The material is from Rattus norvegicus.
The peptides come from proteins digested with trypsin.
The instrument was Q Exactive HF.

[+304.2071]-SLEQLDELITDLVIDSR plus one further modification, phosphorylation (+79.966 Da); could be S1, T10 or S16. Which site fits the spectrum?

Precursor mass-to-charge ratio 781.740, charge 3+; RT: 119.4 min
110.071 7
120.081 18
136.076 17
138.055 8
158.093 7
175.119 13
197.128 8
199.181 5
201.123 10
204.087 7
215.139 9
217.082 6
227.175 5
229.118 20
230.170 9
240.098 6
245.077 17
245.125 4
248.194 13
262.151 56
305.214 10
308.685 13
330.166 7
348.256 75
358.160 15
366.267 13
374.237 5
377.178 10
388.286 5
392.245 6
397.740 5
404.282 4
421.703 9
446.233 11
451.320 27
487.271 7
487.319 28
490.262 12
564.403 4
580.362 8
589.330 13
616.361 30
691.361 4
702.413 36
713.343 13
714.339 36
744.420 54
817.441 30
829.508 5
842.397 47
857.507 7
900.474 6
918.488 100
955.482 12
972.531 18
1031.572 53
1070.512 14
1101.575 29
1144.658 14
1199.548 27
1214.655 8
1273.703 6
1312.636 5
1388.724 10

The peptide is [+304.2071]-S[+79.9663]LEQLDELITDLVIDSR; the site is S1. Judged by b4 at 842.397, y8 at 918.488 and y9 at 1031.572, the fit is to S1 and not to T10. Judged by y2 at 262.151, y8 at 918.488 and y9 at 1031.572, the fit is to S1 and not to S16.

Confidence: 99%
Peak identities:
158.093: y1-17
175.119: y1
197.128: int(IT-18)
199.181: int(LI-28)
201.123: int(LD-28)
215.139: int(IT)
217.082: int(TD)
227.175: int(LI)
229.118: int(LD)
245.077: int(DE)
245.125: y2-17
262.151: y2
305.214: cleaved tag
330.166: int(ITD)
358.160: int(LDE)
377.178: y3
487.319: b2-98
490.262: y4
589.330: y5
616.361: b3-98
702.413: y6
714.339: b3
744.420: b4-98
817.441: y7
842.397: b4
857.507: b5-98
900.474: y8-18
918.488: y8
955.482: b5
972.531: b6-98
1031.572: y9
1070.512: b6
1101.575: b7-98
1144.658: y10
1199.548: b7
1214.655: b8-98
1273.703: y11
1312.636: b8
1388.724: y12